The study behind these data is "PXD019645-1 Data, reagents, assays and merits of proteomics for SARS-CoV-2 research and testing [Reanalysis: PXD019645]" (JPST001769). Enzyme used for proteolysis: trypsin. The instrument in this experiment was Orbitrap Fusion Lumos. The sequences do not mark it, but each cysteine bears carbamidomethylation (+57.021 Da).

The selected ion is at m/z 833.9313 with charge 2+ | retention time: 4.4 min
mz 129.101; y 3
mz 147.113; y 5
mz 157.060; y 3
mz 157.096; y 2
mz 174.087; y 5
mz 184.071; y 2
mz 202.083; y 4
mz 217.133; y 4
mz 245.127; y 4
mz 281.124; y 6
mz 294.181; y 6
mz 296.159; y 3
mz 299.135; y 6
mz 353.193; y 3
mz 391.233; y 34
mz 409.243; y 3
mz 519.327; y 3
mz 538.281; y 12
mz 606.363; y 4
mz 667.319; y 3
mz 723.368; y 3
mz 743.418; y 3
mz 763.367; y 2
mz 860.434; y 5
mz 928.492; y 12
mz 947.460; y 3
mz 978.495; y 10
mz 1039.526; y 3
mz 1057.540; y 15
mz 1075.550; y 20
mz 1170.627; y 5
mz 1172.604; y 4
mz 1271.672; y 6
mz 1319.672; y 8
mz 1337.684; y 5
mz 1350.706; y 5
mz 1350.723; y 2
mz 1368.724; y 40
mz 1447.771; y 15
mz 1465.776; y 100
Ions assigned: 147.113 y1; 294.181 y2; 391.233 y3; 519.327 y4; 606.363 y5; 743.418 y6; 928.492 y8; 1057.540 y9; 1170.627 y10; 1271.672 y11; 1368.724 y12; 1465.776 y13; 202.083 b2; 299.135 b3; 129.101 y1-H2O; 1039.526 y9-H2O; 1350.723 y12-H2O; 1447.771 y13-H2O; 184.071 b2-H2O; 281.124 b3-H2O; 174.087 a2; 217.133 PF-CO internal; 245.127 PF internal; 296.159 PPT internal; 353.193 HSK internal; 409.243 PPTL internal
Possible peptides:
  NSPPTLEGQHSKPFK	secure, 99%
Mods: none | Calculated mass: 1665.8475 Da | Mass error: +0.3 ppm | Matched intensity: 78% | Bond coverage: 12 of 14 | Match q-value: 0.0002 | Order not fixed by the main ion series: N1-S2, G8-Q9